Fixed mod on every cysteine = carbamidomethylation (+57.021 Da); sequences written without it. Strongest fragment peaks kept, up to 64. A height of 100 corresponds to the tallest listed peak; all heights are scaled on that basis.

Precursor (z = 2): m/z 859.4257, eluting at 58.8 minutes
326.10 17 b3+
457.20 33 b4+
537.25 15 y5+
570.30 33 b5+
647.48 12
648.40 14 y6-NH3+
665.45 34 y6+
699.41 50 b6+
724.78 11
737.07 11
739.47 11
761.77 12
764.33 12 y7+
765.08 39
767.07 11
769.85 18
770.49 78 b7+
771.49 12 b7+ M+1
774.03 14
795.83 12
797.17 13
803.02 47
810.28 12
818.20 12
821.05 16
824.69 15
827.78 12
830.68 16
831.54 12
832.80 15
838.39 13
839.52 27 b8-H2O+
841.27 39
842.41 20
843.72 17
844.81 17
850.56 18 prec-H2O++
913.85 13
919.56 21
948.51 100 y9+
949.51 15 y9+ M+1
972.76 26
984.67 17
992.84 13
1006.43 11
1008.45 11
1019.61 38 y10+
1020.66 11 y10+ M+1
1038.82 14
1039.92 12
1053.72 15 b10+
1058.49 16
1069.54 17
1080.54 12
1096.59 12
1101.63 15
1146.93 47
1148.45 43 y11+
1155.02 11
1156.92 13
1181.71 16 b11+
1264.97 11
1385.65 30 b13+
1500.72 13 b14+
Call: [Delta:H(2)C(2)]-ALDMLEASPVQGFDAK, probability 90%
Modified residues: an acetaldehyde adduct on the N-terminus
Precursor error: -1.4 ppm
Matched intensity: 47%
Bond coverage: 10 of 15
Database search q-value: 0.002
Species: Bacillus subtilis
Neutral mass: 1716.837 Da
Residues the ladder does not order: A1-D3, S8-P9, G12-F13, A15-K16

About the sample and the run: The sample under study is from Bacillus subtilis subsp. subtilis str. 168. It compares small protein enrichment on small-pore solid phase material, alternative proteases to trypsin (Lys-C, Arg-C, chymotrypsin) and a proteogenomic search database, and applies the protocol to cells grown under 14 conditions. The sample: strain: 168 trp+; material: cells (intracellular proteins); extract: Lys-C digest; method: LTQ Orbitrap Elite, CID. The proteins underwent trypsin digestion. Fragmentation was done with CID. MS2 resolution: low (0.5 m/z tolerance).